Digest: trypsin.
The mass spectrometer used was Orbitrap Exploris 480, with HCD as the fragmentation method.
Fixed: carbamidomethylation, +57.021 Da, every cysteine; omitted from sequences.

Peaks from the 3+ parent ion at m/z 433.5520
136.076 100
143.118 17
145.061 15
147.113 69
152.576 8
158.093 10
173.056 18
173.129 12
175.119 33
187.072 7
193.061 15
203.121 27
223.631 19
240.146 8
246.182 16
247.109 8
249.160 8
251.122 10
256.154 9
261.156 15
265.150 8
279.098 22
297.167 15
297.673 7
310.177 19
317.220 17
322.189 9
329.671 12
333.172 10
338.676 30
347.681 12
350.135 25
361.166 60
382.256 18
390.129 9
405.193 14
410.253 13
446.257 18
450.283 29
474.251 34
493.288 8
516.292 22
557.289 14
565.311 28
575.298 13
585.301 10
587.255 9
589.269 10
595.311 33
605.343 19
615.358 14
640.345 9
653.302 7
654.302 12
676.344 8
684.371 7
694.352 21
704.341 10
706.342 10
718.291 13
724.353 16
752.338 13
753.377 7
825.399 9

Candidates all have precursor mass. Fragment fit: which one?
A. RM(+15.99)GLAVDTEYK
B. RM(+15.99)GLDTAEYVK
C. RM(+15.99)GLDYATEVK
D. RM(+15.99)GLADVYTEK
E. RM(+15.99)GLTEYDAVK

E; RM(+15.99)GLTEYDAVK. Tally of matched b and y ions: 6 for A, 7 for B, 8 for C, 5 for D and 11 for E.

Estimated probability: 99%
Marked peaks:
136.08  immonium Y
147.11  y1
152.58  b2^2
240.15  b2-64
246.18  y2
297.17  b3-64
317.22  y3
333.17  a3
350.14  int. YDA
361.17  b3
410.25  b4-64
446.26  a4
474.25  b4
557.29  b5-18
575.30  b5
595.31  y5
640.35  b6-64
676.34  a6
704.34  b6
706.34  y6-18
724.35  y6
825.40  y7
Looks chimeric with: KQDAAAVVGNVAR, 3+, precursor 433.58. Ions: y1 175.12, y5 516.29, b6 585.30, y6 615.36, b7 684.37